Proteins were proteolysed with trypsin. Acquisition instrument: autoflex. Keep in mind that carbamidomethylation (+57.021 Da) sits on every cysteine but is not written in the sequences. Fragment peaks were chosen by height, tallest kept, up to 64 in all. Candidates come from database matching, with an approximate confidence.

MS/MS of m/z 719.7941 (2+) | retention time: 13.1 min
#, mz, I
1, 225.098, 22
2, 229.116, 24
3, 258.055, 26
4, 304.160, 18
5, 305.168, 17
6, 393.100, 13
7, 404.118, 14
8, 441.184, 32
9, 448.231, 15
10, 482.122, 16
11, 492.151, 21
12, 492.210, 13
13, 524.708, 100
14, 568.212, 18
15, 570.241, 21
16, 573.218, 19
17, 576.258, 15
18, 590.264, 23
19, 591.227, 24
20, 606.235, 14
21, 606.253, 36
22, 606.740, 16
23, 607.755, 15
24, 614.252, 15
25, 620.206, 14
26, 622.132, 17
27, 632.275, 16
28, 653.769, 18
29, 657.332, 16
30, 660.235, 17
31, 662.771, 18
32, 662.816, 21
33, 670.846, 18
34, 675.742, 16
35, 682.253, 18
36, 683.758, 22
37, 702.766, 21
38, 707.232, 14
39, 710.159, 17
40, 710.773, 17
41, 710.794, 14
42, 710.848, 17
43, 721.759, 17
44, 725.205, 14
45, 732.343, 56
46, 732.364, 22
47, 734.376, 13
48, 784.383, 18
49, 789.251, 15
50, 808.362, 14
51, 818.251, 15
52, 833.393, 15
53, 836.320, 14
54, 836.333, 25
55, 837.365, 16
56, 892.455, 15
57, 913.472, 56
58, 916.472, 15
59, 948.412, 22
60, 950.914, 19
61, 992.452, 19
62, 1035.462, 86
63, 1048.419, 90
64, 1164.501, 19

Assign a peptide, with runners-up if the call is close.
#1 NCESDTEEDIAR, probability 0.99

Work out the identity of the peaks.
m/z 258.055: b2-NH3
m/z 404.118: b3
m/z 653.769: y11-H2O(2+)
m/z 662.771: y11(2+)
m/z 707.232: b6
m/z 710.794: precursor-H2O(2+)
m/z 732.343: y6
m/z 818.251: b7-H2O
m/z 833.393: y7
m/z 948.412: y8
m/z 1035.462: y9
m/z 1164.501: y10

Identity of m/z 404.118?
The signal at m/z 404.118 corresponds to b3, namely the first 3 residues (NCE), charge 1+.

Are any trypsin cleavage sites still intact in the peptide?
No, none.

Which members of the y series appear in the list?
y6, y7, y8, y9, y10 and y11.

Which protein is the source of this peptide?
Death-associated protein kinase 2 (DAPK2, Q9UIK4), residues 346 to 357.